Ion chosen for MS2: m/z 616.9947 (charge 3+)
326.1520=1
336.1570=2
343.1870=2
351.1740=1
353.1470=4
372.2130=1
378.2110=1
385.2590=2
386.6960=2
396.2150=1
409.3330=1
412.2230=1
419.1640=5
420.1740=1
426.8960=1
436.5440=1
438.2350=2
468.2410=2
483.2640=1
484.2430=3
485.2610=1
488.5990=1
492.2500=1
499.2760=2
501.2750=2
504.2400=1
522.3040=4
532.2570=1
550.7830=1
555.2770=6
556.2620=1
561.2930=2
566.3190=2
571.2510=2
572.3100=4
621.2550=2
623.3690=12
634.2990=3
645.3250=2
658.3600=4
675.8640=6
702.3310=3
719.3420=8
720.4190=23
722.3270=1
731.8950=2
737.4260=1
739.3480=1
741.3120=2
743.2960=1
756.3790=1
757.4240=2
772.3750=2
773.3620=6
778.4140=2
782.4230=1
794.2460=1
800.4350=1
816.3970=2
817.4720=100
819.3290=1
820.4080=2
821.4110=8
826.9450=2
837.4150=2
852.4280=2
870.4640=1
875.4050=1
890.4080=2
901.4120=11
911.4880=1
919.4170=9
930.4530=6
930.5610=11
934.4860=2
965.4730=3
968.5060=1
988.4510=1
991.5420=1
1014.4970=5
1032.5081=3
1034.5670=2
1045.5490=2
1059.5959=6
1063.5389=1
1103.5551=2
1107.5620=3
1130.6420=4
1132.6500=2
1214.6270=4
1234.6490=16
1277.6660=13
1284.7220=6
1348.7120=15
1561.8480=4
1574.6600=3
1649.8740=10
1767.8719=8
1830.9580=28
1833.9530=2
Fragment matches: {"817.4720": "y7", "720.4190": "y6", "1348.7120": "y12", "1277.6660": "y11", "623.3690": "y5", "930.5610": "y8", "901.4120": "b9-H2O", "1649.8740": "y15", "919.4170": "b9", "719.3420": "b7", "773.3620": "b8-NH3", "1059.5959": "y9", "555.2770": "b6-NH3", "1014.4970": "b10-H2O", "419.1640": "int(AM[Oxidation]AE)", "1130.6420": "y10", "572.3100": "b6", "484.2430": "b5-NH3", "1032.5081": "b10", "852.4280": "y16-NH3++", "385.2590": "y3", "772.3750": "b8-H2O", "501.2750": "b5", "968.5060": "b10-CH4SO", "800.4350": "y7-NH3", "483.2640": "b5-H2O"}
Possible sequences:
  QASTIAM[Oxidation]AELPPTHPIR (prob. 99%)
Modified residues: oxidation on M7
Precursor mass error: +3.2 ppm
Explained intensity: 57%
Cleavages seen: 10 of 16
Taxon: Phytophthora nicotianae
Neutral mass: 1847.962 Da
Order not shown by the fragments: Q1-A2, S3-I5, T13-H14, P15-R17

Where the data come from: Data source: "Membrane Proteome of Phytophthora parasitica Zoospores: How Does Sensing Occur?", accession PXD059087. Sample organism: Phytophthora nicotianae. Peptides were produced with trypsin as the protease. Instrument: timsTOF Pro.